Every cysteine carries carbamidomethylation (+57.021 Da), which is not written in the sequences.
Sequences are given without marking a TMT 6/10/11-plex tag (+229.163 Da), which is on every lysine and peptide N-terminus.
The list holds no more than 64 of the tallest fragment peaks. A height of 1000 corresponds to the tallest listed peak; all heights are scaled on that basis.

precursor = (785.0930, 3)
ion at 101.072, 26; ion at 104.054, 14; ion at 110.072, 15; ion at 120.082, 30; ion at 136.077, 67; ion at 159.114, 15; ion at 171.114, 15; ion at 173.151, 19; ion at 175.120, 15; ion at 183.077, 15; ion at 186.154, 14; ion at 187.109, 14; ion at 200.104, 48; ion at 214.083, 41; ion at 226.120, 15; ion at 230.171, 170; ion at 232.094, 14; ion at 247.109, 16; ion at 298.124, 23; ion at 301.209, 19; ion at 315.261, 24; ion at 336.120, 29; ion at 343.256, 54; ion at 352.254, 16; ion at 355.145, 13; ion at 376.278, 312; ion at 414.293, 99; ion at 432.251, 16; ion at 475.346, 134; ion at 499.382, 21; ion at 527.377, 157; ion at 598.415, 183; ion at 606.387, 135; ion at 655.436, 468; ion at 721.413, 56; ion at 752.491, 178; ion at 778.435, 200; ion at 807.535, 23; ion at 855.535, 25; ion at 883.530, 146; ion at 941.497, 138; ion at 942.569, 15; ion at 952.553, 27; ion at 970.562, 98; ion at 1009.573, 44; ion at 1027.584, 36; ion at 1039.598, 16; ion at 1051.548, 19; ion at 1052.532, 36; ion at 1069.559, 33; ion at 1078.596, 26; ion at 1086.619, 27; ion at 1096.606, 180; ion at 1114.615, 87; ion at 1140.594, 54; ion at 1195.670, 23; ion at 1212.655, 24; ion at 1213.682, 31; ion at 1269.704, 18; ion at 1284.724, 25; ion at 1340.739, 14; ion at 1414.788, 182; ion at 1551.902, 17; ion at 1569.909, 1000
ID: IAIAGPMSGSVAQYGDMVK
Assignment confidence: 99%
Alternative assignments: -
Modifications: only the fixed ones | Backbone bonds with an ion: 18 of 18 | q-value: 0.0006 | Source protein: ABC-type transporter, periplasmic component: HAAT family (livK1, Q0K8G3)
Ion assignments: [(101.072, "imm. Q"), (104.054, "imm. M"), (136.077, "imm. Y"), (159.114, "internal SV-CO"), (171.114, "internal VA"), (187.109, "internal SV"), (200.104, "internal AQ"), (214.083, "internal SGS-H2O"), (226.120, "internal AGP"), (230.171, "cleaved tag"), (232.094, "internal SGS"), (315.261, "a1"), (336.120, "internal YGD"), (343.256, "b1"), (376.278, "y1"), (414.293, "b2"), (475.346, "y2"), (499.382, "a3"), (527.377, "b3"), (598.415, "b4"), (606.387, "y3"), (655.436, "b5"), (721.413, "y4"), (752.491, "b6"), (778.435, "y5"), (855.535, "a7"), (883.530, "b7"), (941.497, "y6"), (942.569, "a8"), (952.553, "b8-H2O"), (970.562, "b8"), (1009.573, "b9-H2O"), (1027.584, "b9"), (1051.548, "y7-H2O"), (1052.532, "y7-NH3"), (1069.559, "y7"), (1086.619, "a10"), (1096.606, "b10-H2O"), (1114.615, "b10"), (1140.594, "y8"), (1195.670, "b11-H2O"), (1213.682, "b11"), (1284.724, "b12")]

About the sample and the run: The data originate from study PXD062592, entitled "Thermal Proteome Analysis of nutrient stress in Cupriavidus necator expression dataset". The sample comes from Cupriavidus necator H16. The sample: strain: H16; material: cells. Digest: trypsin. Source instrument: Q Exactive. Processing: isotope clusters collapsed and converted to charge 1; other peaks left as measured.